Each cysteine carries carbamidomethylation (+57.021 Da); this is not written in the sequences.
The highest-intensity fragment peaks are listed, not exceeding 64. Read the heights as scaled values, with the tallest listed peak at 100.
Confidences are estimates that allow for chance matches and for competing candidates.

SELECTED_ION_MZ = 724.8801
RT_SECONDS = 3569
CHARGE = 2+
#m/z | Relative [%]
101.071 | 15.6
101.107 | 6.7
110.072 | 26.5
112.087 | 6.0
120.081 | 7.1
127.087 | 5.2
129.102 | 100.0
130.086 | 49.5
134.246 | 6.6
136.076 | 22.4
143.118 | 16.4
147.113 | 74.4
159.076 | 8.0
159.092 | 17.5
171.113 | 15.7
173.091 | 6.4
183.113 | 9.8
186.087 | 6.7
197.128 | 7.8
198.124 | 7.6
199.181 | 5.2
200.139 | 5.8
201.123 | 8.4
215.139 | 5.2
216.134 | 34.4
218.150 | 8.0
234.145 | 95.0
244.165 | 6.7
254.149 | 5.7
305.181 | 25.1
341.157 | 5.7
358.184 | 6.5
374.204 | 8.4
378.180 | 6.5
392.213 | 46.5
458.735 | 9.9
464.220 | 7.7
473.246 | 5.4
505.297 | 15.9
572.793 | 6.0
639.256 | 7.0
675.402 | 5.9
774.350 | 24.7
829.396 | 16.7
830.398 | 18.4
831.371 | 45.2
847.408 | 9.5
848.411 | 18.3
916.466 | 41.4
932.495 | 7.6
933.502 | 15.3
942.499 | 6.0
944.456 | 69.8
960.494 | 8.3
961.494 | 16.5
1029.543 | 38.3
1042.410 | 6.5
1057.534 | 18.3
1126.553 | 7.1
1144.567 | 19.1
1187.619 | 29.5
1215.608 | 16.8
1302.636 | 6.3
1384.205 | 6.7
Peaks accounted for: 147.113 y1 +K | 234.145 y2 +S | 305.181 y3 +A | 392.213 y4 +S | 505.297 y5 +I | 675.402 y7 +GL | 358.184 b3 +NSR | 774.350 b6 +WTE | 831.371 b7 +G | 944.456 b8 +L | 1057.534 b9 +I | 1144.567 b10 +S | 572.793 b10²⁺ | 1215.608 b11 +A | 1302.636 b12 +S | 129.102 y1-H2O | 130.086 y1-NH3 | 216.134 y2-H2O | 374.204 y4-H2O | 341.157 b3-NH3 | 464.220 b8-NH3²⁺ | 1126.553 b10-H2O | 916.466 a8 | 1029.543 a9 | 1187.619 a11 | 143.118 internal GL-CO | 159.076 internal SA | 171.113 internal GL | 183.113 internal IS-H2O | 201.123 internal IS | 101.107 imm K | 112.087 imm R-NH3 | 159.092 imm W
Best match: NSRWTEGLISASK
Match probability: 0.99
Chemical formula: C62H101N19O21
Calculated mass: 1447.7419 Da
Cleavages seen: 8 of 12
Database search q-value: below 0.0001
Neutral mass: 1447.746 Da
Residues the ladder does not order: N1-R3, W4-E6

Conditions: The sample derives from Mus musculus. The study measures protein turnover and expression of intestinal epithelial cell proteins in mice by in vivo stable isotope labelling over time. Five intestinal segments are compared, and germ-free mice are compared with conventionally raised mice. Sample details: fraction: SAX fraction pH 11. The peptides come from proteins digested with trypsin. Peptides were fragmented with HCD.